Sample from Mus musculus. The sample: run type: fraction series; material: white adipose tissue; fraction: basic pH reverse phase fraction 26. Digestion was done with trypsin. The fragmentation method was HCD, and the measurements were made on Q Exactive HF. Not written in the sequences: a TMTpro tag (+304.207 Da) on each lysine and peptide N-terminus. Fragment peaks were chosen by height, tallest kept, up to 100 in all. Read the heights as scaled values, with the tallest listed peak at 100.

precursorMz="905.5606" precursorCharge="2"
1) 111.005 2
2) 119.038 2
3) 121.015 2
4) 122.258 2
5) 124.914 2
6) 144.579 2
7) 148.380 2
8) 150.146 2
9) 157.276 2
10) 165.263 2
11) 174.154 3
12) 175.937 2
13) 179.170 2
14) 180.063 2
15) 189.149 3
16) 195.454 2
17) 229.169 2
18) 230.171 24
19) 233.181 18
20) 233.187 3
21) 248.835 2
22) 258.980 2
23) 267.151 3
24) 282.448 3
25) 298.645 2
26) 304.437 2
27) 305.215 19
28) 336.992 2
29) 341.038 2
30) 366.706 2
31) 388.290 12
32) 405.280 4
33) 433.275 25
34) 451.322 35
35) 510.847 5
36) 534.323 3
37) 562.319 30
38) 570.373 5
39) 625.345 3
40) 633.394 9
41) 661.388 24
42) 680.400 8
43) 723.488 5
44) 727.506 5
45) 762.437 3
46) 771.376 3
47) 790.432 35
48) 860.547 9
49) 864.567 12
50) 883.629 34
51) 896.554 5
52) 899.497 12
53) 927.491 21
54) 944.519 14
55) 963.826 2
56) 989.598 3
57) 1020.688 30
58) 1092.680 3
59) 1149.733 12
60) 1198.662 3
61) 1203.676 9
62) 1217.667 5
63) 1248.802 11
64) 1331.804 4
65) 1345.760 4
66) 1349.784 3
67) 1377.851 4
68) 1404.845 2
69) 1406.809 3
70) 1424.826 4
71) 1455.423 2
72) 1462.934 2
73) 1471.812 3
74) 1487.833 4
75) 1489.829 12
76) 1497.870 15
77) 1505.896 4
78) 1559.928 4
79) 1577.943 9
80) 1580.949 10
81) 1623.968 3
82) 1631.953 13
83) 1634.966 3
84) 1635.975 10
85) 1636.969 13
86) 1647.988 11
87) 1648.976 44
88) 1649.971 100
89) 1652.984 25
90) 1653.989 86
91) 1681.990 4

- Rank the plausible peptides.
  QEVEHKK [very strong]

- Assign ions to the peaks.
  305.22: whole tag | 405.28: a1+ | 433.28: b1+ | 451.32: y1+ | 534.32: a2+ | 562.32: b2+ | 633.39: a3+ | 661.39: b3+ | 680.40: b6++ | 762.44: a4+ | 790.43: b4+ | 883.63: y2+ | 896.55: parent-H2O++ | 899.50: a5+ | 927.49: b5+ | 1020.69: y3+ | 1149.73: y4+ | 1248.80: y5+ | 1377.85: y6+

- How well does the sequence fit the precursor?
  The error is +7.5 ppm, given a calculated m/z of 905.5538.

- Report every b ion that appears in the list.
  b1, b2, b3, b4, b5 and b6.

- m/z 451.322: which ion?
  m/z 451.322 is y1+: the last residue (K), charge 1+.

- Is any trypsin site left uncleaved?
  n = 1; after K6.